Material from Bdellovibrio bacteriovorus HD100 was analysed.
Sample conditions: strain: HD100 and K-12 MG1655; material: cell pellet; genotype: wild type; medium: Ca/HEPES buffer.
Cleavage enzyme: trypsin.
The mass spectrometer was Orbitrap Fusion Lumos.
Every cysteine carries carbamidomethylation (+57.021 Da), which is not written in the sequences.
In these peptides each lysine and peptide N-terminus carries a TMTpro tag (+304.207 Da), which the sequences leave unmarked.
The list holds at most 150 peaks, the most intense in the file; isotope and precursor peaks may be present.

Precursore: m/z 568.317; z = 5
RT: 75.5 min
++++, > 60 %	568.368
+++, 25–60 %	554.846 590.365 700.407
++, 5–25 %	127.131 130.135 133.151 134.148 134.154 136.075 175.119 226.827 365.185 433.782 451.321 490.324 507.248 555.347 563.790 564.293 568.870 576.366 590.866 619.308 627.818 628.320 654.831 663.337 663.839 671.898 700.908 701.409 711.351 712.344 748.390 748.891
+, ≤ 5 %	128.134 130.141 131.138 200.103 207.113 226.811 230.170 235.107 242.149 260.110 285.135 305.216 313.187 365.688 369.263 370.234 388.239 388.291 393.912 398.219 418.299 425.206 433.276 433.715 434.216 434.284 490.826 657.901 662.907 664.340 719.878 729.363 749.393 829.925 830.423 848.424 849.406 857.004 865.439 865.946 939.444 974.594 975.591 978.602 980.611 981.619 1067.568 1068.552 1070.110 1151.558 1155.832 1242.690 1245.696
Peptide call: KELEAYGIAQIFHPEDGRR (firm)
Mods: only the fixed ones; Chemical formula: C115[13C]14H203N31[15N]4O36; Calculated mass: 2836.5481 Da; Backbone bonds with an ion: 15 of 18; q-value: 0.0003; Order not fixed by the main ion series: P14-D16, G17-R18
Assignments: reporter ion (127.13) | reporter ion (128.13) | reporter ion (130.14) | reporter ion (130.14) | reporter ion (131.14) | reporter ion (133.15) | reporter ion (134.15) | reporter ion (134.15) | imm(Y) (136.08) | y1 (175.12) | internal AQ (200.10) | internal AY-CO (207.11) | internal AY (235.11) | internal QI (242.15) | internal FH (285.14) | tag ion (305.22) | internal IAQ (313.19) | y6^2 (365.19) | y6^2 M+1 (365.69) | b1^2 (369.26) | y3 (388.24) | internal IFH (398.22) | y7-NH3^2 (425.21) | y7^2 (433.72) | b2^2 (433.78) | y7^2 M+1 (434.22) | b2^2 M+1 (434.28) | b3^2 (490.32) | b3^2 M+1 (490.83) | y8^2 (507.25) | b4^2 (554.85) | b4^2 M+1 (555.35) | y9^2 (563.79) | y9^2 M+1 (564.29) | b5^2 (590.37) | b5^2 M+1 (590.87) | y10-NH3^2 (619.31) | y10^2 (627.82) | y10^2 M+1 (628.32) | y11-NH3^2 (654.83) | y11^2 (663.34) | y11^2 M+1 (663.84) | y11^2 M+2 (664.34) | b6^2 (671.90) | b7^2 (700.41) | b7^2 M+1 (700.91) | b7^2 M+2 (701.41) | y6-H2O (711.35) | y12^2 (719.88) | y6 (729.36) | y13^2 (748.39) | y13^2 M+1 (748.89) | y13^2 M+2 (749.39) | y14^2 (829.93) | y14^2 M+1 (830.42) | y15^2 (865.44) | y15^2 M+1 (865.95)